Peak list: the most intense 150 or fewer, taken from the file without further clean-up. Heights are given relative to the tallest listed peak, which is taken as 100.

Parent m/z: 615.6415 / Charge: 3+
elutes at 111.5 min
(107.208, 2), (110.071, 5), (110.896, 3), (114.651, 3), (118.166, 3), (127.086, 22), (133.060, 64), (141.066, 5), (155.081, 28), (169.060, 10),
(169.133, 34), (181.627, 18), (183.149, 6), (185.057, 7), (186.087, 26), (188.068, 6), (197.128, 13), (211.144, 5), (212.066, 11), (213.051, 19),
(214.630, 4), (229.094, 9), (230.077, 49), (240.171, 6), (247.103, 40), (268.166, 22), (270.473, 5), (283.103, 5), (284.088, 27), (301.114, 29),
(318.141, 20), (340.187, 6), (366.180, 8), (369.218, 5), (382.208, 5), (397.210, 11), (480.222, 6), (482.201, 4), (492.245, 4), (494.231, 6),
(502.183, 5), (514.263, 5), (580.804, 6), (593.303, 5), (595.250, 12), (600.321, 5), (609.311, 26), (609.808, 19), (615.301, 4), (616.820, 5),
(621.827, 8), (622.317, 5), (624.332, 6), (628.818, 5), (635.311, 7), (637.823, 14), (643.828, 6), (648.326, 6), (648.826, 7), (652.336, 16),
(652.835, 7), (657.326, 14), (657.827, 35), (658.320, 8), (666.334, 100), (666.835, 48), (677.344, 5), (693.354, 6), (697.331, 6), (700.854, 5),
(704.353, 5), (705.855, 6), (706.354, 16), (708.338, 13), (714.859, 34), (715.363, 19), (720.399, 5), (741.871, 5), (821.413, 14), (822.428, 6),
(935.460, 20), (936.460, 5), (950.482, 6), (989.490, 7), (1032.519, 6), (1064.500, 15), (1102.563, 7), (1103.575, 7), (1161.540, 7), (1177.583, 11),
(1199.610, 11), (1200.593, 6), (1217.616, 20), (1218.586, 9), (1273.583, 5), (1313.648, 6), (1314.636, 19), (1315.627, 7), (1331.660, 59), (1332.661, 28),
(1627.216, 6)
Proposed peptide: GPLENLLDHLDNPVANN
Posterior probability: 0.99
Formula: C79H125N23O28
Precursor error: -2.0 ppm
Intensity explained: 65%
Bonds covered: 10 of 16
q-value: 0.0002
Protein: Chlorophyll a-b binding protein 3, chloroplastic (LHCB3, Q9S7M0)
Location: 237-253
Neutral mass: 1843.903 Da
Specificity: one end was not made by the enzyme
Peak assignments:
- 666.334: b12++
- 133.060: y1
- 1331.660: b12
- 230.077: y2-NH3
- 666.835: b12++ M+1
- 247.103: y2
- 657.827: b12-NH3++
- 169.133: internal PV-CO
- 714.859: b13++
- 301.114: y3-NH3
- 155.081: b2
- 1332.661: b12 M+1
- 186.087: internal AN
- 609.311: b11++
- 268.166: b3
- 127.086: a2
- 318.141: y3
- 1217.616: b11
- 609.808: b11++ M+1
- 1314.636: b12-NH3
- 715.363: b13++ M+1
- 706.354: b13-NH3++
- 657.326: b12-H2O++
- 197.128: internal PV
- 397.210: b4
- 1199.610: b11-H2O
- 229.094: y2-H2O
- 480.222: internal HLDN
- 183.149: internal PL-CO
- 1313.648: b12-H2O
- 705.855: b13-H2O++
- 624.332: b6
- 240.171: a3
- 340.187: internal PLE
- 1200.593: b11-NH3
- 514.263: y5
- 211.144: internal PL
- 720.399: b7-NH3
- 382.208: internal NPVA
- 110.071: Imm-H

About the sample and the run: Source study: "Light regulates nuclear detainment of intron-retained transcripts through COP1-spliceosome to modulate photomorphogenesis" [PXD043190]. organism=Arabidopsis thaliana. The sample: genotype: DCS2 overexpression (YFP tag); treatment: immunoprecipitation bait DCS2 (YFP tag). Enzyme: trypsin. Acquired on Orbitrap Fusion with HCD.